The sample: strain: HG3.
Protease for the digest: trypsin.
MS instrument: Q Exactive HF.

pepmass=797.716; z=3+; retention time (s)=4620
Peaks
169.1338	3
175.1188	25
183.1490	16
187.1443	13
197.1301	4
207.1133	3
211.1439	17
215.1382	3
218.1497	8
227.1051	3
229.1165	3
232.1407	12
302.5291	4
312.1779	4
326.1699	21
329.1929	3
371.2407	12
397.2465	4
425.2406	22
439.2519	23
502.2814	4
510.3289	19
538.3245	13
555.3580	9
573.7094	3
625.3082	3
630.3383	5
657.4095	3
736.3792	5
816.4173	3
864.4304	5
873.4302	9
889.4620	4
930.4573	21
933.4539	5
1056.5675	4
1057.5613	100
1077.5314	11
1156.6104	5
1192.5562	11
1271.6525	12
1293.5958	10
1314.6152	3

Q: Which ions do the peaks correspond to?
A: 175.1188 [y1], 371.2407 [y3], 502.2814 [y4], 630.3383 [y5], 736.3792 [b6], 816.4173 [y6], 864.4304 [b8], 873.4302 [y7], 930.4573 [y8], 933.4539 [b9-H2O], 1077.5314 [y9], 1192.5562 [y10], 1293.5958 [y11], 1314.6152 [b12]

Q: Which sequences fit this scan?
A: ERHEALGASFTDFGGWQMPVR (confidence 99%)
Another precursor seems to contribute: LPIDVPAGVTVSVDGR, charge 2, m/z 797.94; its peaks: 211.1439 [b2], 232.1407 [y2], 439.2519 [b4], 538.3245 [b5], 1057.5613 [y11], 1271.6525 [y13]